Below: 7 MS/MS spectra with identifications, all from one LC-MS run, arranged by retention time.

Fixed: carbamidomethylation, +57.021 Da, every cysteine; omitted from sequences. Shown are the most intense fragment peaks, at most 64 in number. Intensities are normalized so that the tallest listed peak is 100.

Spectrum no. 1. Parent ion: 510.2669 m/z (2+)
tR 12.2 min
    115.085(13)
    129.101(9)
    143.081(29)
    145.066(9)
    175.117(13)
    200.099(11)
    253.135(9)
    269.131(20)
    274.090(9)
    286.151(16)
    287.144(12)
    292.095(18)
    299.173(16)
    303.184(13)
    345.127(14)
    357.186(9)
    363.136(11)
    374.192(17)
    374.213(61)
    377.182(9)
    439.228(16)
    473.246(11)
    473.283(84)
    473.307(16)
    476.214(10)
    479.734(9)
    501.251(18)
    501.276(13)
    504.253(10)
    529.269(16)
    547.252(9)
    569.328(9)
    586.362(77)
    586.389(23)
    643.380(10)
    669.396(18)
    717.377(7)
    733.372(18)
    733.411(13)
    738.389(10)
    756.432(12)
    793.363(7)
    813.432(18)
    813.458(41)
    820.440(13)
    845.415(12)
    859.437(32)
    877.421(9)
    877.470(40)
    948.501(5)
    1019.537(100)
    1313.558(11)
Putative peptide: AAGSM(ox)IVAQR (confident)
What each peak is:
a2	115.085
b2	143.081
y1	175.117
b3	200.099
b4-H2O	269.131
internal-GSM(ox)-H2O	274.090
y2-NH3	286.151
b4	287.144
internal-GSM(ox)	292.095
internal-VAQ	299.173
y2	303.184
y3-NH3	357.186
internal-AGSM(ox)	363.136
y3	374.213
y8++	439.228
y4	473.283
parent-H2O++	501.276
b6	547.252
y5-NH3	569.328
y5	586.362
y6-CH4SO	669.396
b8	717.377
y6	733.411
y7-CH4SO	756.432
y8-CH4SO	813.458
y7	820.440
b9	845.415
y8-H2O	859.437
y8	877.470
y9	948.501
parent	1019.537

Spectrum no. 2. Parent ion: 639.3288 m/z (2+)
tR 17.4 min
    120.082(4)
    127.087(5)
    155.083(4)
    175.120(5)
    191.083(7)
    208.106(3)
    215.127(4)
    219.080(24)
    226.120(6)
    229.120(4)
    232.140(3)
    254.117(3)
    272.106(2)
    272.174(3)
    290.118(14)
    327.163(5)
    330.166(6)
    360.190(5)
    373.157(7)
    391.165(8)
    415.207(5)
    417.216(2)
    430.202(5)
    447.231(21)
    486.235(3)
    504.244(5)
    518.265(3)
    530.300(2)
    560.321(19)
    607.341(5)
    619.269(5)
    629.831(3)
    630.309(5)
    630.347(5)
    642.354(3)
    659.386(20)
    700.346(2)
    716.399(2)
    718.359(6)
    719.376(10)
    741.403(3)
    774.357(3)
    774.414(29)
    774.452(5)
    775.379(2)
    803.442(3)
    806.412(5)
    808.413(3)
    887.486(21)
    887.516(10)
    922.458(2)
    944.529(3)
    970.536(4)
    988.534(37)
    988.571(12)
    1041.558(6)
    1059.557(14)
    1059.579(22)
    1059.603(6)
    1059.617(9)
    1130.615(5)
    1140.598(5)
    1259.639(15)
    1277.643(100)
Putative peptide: M(ox)AATLDVISQGR (confident)
What each peak is:
b2-CH4SO	155.083
y1	175.120
a2	191.083
b2	219.080
b3-CH4SO	226.120
internal-LD	229.120
y2	232.140
b3-H2O	272.106
b3	290.118
b4-CH4SO	327.163
internal-TLD	330.166
y3	360.190
b4-H2O	373.157
b4	391.165
y4-NH3	430.202
y4	447.231
b5-H2O	486.235
b5	504.244
y10++	530.300
y5	560.321
b6	619.269
parent-H2O++	630.309
y6-NH3	642.354
y6	659.386
b7-H2O	700.346
b7	718.359
y7	774.414
y8	887.486
y9-H2O	970.536
y9	988.534
y10-H2O	1041.558
y10	1059.579
y11	1130.615
parent	1277.643

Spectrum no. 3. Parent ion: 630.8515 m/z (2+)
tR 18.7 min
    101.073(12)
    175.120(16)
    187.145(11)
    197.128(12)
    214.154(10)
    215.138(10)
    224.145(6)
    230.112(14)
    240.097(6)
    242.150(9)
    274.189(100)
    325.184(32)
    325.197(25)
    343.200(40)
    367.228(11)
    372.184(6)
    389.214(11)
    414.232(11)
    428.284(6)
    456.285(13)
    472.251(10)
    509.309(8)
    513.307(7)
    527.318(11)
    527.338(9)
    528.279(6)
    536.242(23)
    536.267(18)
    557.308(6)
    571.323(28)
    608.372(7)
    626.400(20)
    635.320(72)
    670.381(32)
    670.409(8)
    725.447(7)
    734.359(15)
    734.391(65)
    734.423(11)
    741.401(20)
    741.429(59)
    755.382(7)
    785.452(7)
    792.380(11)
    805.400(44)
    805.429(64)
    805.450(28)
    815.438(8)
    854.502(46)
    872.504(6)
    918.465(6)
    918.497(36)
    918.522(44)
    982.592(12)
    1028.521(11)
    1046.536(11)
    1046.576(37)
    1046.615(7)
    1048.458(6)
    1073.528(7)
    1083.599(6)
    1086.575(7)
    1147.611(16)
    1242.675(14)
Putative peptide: ITQLAVVM(ox)DVR (confident)
What each peak is:
imm. Q	101.073
y1	175.120
a2	187.145
b2-H2O	197.128
internal-QL-CO	214.154
b2	215.138
internal-TQ	230.112
internal-QL	242.150
y2	274.189
b3-H2O	325.184
b3	343.200
y3-NH3	372.184
y3	389.214
internal-TQLA	414.232
a4	428.284
b4	456.285
y4-CH4SO	472.251
b5-H2O	509.309
b5	527.318
y4	536.242
y5-CH4SO	571.323
b6-H2O	608.372
b6	626.400
y5	635.320
y6-CH4SO	670.381
b7	725.447
y6	734.391
y7-CH4SO	741.429
y7	805.429
b8-H2O	854.502
b8	872.504
y8	918.497
y9	1046.576
b10	1086.575
y10	1147.611

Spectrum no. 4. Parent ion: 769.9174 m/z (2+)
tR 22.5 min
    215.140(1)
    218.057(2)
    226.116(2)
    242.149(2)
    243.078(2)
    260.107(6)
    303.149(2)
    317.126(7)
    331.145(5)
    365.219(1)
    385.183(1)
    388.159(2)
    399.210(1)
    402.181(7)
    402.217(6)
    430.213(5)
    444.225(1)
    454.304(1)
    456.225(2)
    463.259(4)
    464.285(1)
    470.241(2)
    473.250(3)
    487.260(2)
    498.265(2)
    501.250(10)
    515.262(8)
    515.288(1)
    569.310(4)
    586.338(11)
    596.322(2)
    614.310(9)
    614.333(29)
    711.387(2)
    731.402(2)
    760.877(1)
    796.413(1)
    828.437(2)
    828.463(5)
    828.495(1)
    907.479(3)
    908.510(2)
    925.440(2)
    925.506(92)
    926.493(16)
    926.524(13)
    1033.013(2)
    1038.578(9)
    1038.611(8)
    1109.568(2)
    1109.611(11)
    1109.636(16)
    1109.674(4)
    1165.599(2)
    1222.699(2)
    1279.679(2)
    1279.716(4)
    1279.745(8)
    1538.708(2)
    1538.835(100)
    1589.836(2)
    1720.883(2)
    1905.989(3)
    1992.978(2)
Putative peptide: VCGIALPPGLVEASR (confident)
What each peak is:
internal-CG	218.057
internal-GIA	242.149
b2	260.107
b3	317.126
internal-CGI	331.145
internal-LPPG	365.219
internal-CGIA	402.181
a4	402.217
b4	430.213
y4-H2O	444.225
y9++	463.259
internal-PPGLV	464.285
a5	473.250
b5	501.250
a6	586.338
b6-H2O	596.322
b6	614.333
b7	711.387
y7	731.402
y8	828.463
y9-H2O	907.479
y9	925.506
y9 iso1	926.524
y10	1038.578
y11	1109.636
y12	1222.699
y13	1279.745
parent	1538.835

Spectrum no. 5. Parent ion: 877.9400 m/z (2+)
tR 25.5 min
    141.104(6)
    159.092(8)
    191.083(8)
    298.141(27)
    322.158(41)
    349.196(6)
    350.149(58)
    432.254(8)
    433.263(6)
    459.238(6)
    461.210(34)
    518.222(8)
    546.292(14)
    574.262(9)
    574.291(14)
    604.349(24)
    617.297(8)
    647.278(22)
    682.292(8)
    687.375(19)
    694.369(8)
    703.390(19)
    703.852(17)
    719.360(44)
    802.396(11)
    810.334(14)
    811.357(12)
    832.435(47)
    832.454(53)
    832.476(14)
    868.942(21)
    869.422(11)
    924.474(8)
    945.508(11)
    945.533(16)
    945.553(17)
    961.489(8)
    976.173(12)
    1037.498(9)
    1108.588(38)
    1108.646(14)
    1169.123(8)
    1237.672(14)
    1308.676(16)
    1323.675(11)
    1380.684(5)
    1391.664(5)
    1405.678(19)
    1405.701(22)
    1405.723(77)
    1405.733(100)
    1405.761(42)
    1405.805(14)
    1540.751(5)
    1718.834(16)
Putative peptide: YWPAEYLIDATGTVR (confident)
What each peak is:
imm. W	159.092
internal-PAE	298.141
a2	322.158
b2	350.149
y4	432.254
b4	518.222
y10-NH3++	546.292
internal-PAEYL	574.291
y6	604.349
b5	647.278
internal-PAEYLI	687.375
y13-H2O++	694.369
y13++	703.390
y7	719.360
b6	810.334
y8	832.454
parent-H2O++	868.942
parent-NH3++	869.422
y9	945.533
y10	1108.588
y11	1237.672
y12	1308.676
b11	1323.675
b12	1380.684
y13	1405.733

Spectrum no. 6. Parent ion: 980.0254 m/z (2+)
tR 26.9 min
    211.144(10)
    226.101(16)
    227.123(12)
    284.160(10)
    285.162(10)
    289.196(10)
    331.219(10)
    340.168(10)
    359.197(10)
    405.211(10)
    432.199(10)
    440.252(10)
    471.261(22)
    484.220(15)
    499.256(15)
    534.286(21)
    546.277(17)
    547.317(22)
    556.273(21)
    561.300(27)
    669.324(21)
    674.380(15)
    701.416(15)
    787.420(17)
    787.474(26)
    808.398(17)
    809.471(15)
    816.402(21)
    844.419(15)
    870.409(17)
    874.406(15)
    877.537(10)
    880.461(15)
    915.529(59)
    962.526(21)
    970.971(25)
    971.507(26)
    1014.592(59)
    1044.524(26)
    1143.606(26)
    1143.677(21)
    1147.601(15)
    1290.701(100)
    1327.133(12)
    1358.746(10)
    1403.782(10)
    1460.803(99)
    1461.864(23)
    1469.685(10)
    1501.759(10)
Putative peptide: LGGDGVGLFEVGALLTEVGR (confident)
What each peak is:
y3	331.219
a6	471.261
b6	499.256
b7	556.273
y5	561.300
y6	674.380
y7	787.474
b9	816.402
y9	915.529
parent-NH3++	971.507
y10	1014.592
b11	1044.524
y11	1143.606
y12	1290.701
y13	1403.782
y14	1460.803

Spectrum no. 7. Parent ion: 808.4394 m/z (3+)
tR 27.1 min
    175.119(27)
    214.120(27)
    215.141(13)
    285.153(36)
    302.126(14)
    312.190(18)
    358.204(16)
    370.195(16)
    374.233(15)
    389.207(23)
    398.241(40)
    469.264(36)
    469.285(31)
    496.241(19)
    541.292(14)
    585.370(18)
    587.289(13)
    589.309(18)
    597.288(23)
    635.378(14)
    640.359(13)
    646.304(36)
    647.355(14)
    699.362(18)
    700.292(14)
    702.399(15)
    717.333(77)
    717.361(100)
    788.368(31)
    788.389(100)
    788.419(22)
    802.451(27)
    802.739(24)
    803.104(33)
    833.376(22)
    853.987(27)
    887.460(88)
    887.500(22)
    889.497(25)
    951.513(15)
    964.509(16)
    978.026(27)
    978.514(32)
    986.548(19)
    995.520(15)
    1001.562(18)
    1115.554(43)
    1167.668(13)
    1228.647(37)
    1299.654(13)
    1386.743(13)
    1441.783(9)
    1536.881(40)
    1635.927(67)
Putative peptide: VNAIAPGSILTSALEVVAANDELR (confident)
What each peak is:
y1	175.119
b2	214.120
internal-LT	215.141
b3	285.153
b4	398.241
b5	469.285
y5	646.304
y6-H2O	699.362
y6	717.361
y7	788.389
parent-H2O+++	802.451
parent-NH3+++	802.739
y8	887.460
y19++	978.026
y19++ iso1	978.514
y9	986.548
y10	1115.554
y11	1228.647
y12	1299.654
y13	1386.743
b16	1536.881
b17	1635.927

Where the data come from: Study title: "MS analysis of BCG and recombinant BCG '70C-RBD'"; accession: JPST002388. The study checks expression of a recombinant fusion protein (MPB70 C-terminal region with the SARS-CoV-2 spike receptor-binding domain) in Mycobacterium bovis BCG. Culture filtrate and cell lysate of parental BCG and recombinant BCG 70C-RBD were separated by SDS-PAGE, and bands near 40 and 60 kDa were analysed by LC-MS/MS. Sample conditions: organism: Mycobacterium bovis BCG; medium: Sauton medium; extract: SDS-PAGE gel band, in-gel trypsin digest. Enzyme: trypsin. Measured on TripleTOF 5600.